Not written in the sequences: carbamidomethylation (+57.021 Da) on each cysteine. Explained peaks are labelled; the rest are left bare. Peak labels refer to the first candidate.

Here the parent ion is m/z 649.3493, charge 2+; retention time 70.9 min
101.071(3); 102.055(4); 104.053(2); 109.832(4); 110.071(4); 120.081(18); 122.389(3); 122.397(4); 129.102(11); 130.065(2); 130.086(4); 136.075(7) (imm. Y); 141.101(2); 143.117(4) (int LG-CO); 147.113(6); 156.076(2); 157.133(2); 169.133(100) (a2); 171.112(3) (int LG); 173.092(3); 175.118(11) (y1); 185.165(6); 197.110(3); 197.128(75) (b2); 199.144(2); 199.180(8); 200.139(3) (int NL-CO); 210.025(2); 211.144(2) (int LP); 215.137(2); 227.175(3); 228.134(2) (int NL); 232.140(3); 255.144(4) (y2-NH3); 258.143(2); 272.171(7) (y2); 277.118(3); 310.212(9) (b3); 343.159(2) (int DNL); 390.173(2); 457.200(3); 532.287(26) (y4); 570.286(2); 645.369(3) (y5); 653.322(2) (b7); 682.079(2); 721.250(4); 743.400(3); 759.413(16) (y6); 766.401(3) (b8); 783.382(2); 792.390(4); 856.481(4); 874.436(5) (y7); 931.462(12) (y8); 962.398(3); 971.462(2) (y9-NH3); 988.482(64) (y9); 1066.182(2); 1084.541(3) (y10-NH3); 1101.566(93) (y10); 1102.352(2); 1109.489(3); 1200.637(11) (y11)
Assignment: PVLGGDNLPYPR (99%)
Modified residues: none; Formula: C59H92N16O17; Calculated monoisotopic mass: 1296.6826 Da; Cleavages seen: 10 of 11; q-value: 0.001; Neutral mass: 1296.684 Da

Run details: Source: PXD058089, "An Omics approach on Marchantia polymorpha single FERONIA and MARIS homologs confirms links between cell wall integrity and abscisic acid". Sample origin: Marchantia polymorpha. Sample details: run type: fraction series; material: thallus with rhizoids; pooled conditions: Tak-1, Tak-2, Mpfer-1, Mpmri-1; extract: strong cation exchange fractionation; fraction: SCX fraction 7. The proteins were cleaved with trypsin. Acquisition details: instrument Q Exactive Plus, fragmentation HCD.